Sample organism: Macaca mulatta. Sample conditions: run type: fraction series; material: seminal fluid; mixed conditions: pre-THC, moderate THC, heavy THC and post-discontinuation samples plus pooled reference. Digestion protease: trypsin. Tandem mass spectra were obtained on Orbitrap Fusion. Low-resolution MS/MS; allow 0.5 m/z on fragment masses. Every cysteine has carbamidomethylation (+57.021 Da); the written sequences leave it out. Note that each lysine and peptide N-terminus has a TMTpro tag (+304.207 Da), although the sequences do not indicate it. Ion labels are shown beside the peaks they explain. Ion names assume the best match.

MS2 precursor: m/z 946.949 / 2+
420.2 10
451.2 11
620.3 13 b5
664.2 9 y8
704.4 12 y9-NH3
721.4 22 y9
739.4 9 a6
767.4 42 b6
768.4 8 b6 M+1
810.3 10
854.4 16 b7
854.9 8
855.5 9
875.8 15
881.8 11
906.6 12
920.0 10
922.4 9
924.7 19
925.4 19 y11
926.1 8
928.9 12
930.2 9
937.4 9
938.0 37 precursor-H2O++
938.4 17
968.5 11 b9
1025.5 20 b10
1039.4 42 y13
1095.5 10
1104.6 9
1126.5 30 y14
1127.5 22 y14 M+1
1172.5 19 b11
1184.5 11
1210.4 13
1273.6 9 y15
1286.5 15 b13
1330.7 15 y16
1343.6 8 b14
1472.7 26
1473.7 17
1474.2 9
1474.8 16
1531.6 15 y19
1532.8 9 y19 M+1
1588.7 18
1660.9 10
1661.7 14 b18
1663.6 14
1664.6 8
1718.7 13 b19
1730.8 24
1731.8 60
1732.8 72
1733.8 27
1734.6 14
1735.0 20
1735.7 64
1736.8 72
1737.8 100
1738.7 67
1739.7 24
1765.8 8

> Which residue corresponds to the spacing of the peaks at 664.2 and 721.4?
Observed 57.2, residue mass 57.0, matched to glycine (G).

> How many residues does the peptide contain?
A total of 20 residues.

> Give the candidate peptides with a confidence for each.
{"GGGSGFSGGGFGGGGFGGGR": 0.99}

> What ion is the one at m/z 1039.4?
What appears at m/z 1039.4 is y13, namely the last 13 residues (GGGFGGGGFGGGR), charge 1+.